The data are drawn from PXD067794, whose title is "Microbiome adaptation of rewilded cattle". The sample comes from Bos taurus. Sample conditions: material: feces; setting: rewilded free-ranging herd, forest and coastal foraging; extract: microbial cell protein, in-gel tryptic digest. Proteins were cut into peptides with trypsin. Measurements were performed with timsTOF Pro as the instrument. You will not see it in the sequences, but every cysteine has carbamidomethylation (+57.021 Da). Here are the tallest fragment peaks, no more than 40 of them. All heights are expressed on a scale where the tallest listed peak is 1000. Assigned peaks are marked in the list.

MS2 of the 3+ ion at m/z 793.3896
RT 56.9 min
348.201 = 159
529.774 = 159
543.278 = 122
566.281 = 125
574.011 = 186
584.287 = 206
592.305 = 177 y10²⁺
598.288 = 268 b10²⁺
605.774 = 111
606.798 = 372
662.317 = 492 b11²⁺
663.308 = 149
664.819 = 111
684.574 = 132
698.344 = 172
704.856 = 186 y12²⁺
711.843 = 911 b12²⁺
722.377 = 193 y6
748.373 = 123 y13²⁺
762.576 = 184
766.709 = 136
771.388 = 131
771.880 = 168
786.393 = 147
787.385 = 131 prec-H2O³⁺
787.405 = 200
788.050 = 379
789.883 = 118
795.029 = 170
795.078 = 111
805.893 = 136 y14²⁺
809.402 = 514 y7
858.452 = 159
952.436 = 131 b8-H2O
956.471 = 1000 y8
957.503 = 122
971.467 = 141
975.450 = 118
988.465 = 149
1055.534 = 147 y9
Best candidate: IKAYYEDSPQQVFSAEFEVK
Posterior probability: 90%
Modifications: none | Precursor error: -0.3 ppm | Matched intensity: 50% | Backbone bonds with an ion: 8 of 19 | Protein match: Complement C3 (C3, Q2UVX4) | Location: 205-224 | Neutral mass: 2377.147 Da | Residues the ladder does not order: I1-E6, P9-Q10, A15-K20